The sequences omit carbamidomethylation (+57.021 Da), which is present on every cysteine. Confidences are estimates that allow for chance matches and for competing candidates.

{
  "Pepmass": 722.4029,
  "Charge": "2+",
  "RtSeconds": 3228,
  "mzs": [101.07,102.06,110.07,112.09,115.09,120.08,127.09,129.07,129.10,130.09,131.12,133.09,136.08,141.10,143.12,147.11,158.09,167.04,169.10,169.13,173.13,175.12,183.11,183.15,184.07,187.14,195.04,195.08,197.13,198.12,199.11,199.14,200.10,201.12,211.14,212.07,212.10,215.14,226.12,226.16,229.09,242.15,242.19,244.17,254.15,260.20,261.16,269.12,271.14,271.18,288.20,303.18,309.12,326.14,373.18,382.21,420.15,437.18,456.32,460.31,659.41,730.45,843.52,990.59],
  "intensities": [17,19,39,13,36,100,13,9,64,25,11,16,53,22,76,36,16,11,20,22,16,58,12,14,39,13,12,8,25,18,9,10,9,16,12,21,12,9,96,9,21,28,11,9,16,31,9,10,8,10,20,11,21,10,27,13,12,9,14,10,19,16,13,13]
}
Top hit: NNPQFLAGAASILK
Conf.: 0.99
Mods: none | Chemical formula: C65H106N18O19 | Theoretical neutral mass: 1442.7882 Da | Precursor mass error: +2.1 ppm | Share of listed intensity explained: 36% | Bonds covered: 9 of 13
Peaks accounted for: y1 = 147.11; y2 = 260.20; y4 = 460.31; y7 = 659.41; y8 = 730.45; y9 = 843.52; y10 = 990.59; b2 = 229.09; b3 = 326.14; y1-H2O = 129.10; y1-NH3 = 130.09; y2-H2O = 242.19; b2-NH3 = 212.07; b3-NH3 = 309.12; b4-NH3 = 437.18; int. AGA = 200.10; int. LAG = 242.15; int. AGAA = 271.14; int. PQF = 373.18; imm Q = 101.07; imm F = 120.08

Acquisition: The protein sample was treated with trypsin for digestion. The spectra were recorded with HCD fragmentation.